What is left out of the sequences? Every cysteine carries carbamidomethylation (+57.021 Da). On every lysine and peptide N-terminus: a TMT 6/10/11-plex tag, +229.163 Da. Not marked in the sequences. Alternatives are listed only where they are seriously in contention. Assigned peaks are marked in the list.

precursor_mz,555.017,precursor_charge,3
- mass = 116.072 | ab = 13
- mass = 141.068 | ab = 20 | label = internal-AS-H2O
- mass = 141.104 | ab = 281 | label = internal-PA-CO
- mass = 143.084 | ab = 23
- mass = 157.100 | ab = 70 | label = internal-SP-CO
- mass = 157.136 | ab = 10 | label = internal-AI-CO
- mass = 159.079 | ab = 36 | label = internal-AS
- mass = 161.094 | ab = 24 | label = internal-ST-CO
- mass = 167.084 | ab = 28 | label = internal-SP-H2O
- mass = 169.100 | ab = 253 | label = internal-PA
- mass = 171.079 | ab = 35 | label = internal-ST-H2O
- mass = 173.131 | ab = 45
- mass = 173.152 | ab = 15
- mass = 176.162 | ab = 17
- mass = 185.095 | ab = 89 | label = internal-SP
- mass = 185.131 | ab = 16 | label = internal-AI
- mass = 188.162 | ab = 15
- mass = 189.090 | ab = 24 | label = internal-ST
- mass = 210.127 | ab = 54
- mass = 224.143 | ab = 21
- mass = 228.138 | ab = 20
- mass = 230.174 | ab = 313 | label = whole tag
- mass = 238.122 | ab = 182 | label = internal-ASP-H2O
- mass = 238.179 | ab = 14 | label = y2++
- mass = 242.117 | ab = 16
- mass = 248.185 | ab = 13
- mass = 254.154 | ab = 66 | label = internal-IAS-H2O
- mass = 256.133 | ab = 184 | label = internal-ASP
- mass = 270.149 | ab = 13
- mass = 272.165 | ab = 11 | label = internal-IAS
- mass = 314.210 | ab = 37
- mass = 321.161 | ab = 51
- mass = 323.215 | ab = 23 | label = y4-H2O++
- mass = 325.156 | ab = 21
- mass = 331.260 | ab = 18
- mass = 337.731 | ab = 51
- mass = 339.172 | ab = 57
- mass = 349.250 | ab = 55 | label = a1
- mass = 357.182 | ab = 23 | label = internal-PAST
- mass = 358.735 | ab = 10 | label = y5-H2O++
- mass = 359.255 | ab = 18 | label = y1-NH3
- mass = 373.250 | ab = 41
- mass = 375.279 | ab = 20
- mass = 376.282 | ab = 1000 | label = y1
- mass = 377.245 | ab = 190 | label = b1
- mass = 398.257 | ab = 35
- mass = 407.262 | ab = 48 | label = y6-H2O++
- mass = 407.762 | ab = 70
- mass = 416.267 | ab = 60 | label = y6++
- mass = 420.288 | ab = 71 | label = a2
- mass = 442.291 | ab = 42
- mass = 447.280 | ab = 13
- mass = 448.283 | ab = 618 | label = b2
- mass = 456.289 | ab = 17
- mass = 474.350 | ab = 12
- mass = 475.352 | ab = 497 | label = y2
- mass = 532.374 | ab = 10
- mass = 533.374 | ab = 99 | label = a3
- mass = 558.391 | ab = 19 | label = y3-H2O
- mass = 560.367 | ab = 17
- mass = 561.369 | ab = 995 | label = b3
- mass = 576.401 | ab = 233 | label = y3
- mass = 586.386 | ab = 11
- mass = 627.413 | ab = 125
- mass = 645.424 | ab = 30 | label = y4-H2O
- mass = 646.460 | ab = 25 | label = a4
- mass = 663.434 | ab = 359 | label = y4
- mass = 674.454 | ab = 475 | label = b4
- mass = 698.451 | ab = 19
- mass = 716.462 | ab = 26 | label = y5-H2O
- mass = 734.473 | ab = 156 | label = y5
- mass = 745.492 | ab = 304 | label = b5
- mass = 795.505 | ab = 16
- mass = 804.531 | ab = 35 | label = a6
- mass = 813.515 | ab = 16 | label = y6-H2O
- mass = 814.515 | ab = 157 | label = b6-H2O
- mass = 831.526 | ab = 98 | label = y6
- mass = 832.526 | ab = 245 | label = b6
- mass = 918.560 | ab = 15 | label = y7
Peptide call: FAIIASPASTVK, probability 0.99
Elemental formula: C72[13C]8H133N15[15N]2O20 | Bonds covered: 11 of 11

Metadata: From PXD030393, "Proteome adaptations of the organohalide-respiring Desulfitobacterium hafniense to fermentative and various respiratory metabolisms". The sample under study is from Desulfitobacterium hafniense DCB-2. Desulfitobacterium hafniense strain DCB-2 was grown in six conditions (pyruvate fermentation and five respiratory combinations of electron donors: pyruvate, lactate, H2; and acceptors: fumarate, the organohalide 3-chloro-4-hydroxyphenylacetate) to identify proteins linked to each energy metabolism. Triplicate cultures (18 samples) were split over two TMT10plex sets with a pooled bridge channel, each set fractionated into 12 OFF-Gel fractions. Conditions of this sample: strain: DCB-2; material: cells; extract: OFF-Gel peptide fraction; fraction: 12. The proteins underwent trypsin digestion. Instrument: Orbitrap Fusion Lumos (fragmentation by HCD).